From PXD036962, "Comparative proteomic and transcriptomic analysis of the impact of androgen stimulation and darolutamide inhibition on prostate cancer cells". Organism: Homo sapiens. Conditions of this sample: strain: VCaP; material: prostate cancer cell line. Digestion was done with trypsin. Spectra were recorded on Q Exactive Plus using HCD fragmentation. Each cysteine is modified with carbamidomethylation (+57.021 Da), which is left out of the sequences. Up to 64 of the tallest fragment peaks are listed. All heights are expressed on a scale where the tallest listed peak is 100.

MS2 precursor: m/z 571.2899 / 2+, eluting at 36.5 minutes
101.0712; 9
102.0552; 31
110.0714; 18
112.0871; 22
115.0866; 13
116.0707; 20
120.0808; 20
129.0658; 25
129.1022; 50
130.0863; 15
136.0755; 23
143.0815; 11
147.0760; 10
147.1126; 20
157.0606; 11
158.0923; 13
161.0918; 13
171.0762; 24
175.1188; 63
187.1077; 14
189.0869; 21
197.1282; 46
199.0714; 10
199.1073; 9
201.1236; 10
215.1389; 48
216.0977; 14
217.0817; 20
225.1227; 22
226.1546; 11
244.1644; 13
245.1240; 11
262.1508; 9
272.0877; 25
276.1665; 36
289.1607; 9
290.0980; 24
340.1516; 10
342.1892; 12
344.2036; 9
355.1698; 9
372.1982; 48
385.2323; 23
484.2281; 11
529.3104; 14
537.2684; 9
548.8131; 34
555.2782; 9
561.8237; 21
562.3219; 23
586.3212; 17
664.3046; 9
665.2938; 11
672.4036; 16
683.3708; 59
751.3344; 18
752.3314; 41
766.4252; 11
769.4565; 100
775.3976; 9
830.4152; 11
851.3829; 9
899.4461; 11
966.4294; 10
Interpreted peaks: y1 +K (147.1126), y5 (586.3212), y6 +P (683.3708), y6++ (342.1892), y8 +DT (899.4461), y1-H2O (129.1022), y1-NH3 (130.0863), b2-H2O (225.1227), b3-H2O (340.1516), a1 (102.0552), a2 (215.1389)
Putative peptide: ELDTPPNVEK, probability 90%
PTMs: none
Monoisotopic mass: 1140.5663 Da
Mass error: -0.9 ppm
Protein: Plexin-A3 (PLXNA3, P51805)
Position in protein: 1319-1328
Precursor neutral mass: 1140.565 Da